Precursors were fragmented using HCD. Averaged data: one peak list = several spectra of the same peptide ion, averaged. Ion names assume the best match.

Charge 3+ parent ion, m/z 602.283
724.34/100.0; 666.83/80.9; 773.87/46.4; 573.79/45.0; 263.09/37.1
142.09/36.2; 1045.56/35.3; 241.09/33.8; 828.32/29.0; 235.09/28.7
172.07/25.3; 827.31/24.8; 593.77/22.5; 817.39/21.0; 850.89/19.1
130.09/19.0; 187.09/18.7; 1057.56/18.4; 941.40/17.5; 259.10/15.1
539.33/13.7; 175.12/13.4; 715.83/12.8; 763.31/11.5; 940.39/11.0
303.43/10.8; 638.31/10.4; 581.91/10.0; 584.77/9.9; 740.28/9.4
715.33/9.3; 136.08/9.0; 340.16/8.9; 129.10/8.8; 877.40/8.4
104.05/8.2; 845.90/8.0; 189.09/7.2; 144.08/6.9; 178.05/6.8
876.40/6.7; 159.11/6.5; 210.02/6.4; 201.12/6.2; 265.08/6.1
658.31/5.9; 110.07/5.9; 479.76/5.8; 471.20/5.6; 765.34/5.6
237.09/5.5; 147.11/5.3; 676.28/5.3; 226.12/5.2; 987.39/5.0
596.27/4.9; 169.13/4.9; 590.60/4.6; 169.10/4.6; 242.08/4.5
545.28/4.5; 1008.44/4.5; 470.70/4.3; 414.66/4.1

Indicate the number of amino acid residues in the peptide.
18 residues long.

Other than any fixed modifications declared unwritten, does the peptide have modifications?
Nope.

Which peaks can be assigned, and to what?
imm. M	104.05
a2+	144.08
b2+	172.07
y1+	175.12
b3-H2O+	241.09
b3-NH3+	242.08
b3+	259.10
b4-H2O+	340.16
y9++	479.76
y10++	545.28
y11++	573.79
parent-H2O+++	596.27
y12++	638.31
y13-NH3++	658.31
y13++	666.83
y14-H2O++	715.33
y14-NH3++	715.83
y14++	724.34
y15++	773.87
y16++	817.39
y17++	845.90

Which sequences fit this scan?
NGSVDGEGMTNNGRGALR [firm, 99%]

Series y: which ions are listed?
y1, y9, y10, y11, y12, y13, y14, y15, y16 and y17.

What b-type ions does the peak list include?
b2 and b3.

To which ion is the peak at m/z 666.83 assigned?
For m/z 666.83, the assignment is y13++: the last 13 residues (GEGMTNNGRGALR), charge 2+.

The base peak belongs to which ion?
The signal at m/z 724.34 is annotated y14++: the last 14 residues (DGEGMTNNGRGALR), charge 2+.